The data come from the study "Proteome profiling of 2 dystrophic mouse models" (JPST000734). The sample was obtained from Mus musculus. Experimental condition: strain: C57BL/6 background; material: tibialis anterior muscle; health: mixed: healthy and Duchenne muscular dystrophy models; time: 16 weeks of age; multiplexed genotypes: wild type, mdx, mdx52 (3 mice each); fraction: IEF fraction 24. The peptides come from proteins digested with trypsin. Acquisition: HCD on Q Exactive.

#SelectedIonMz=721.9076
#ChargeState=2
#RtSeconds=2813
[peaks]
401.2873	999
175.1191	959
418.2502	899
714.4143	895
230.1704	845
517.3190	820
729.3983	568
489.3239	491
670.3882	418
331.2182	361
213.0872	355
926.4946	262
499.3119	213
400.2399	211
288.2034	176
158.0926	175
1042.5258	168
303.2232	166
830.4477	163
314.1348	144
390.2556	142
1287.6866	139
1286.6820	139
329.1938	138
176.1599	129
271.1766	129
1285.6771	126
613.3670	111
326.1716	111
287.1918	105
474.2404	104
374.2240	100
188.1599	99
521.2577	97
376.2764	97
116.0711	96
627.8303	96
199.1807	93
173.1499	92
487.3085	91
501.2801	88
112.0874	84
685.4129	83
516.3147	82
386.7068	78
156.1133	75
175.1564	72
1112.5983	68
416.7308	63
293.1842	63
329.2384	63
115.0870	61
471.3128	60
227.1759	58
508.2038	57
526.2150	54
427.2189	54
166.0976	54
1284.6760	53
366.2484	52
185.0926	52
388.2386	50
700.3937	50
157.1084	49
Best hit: (+229.16)-TSVPDTPDLLR (prob. 99%)
Mods: a TMT 6/10/11-plex tag on the N-terminus | Precursor error: +1.9 ppm | Share of listed intensity explained: 76% | Cleavages seen: 9 of 10 | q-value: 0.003 | Species: Mus musculus | Precursor neutral mass: 1441.801 Da | Stretches of unproven order: P4-D5
Fragment ions: R-NH3 immonium at 112.0874, y1-H2O at 157.1084, y1-NH3 at 158.0926, y1 at 175.1191, int. PD-CO at 185.0926, int. LL-CO at 199.1807, int. PD at 213.0872, int. LL at 227.1759, intact tag at 230.1704, y2-NH3 at 271.1766, y2 at 288.2034, a1 at 303.2232, int. PDT at 314.1348, int. PDL at 326.1716, b1 at 331.2182, a2 at 390.2556, b2-H2O at 400.2399, y3 at 401.2873, b2 at 418.2502, int. TPDL at 427.2189, a3 at 489.3239, b3-H2O at 499.3119, y4 at 516.3147, b3 at 517.3190, int. PDTPD at 526.2150, y5 at 613.3670, y6 at 714.4143, b5 at 729.3983, b6 at 830.4477, y8 at 926.4946, b8 at 1042.5258, y10 at 1112.5983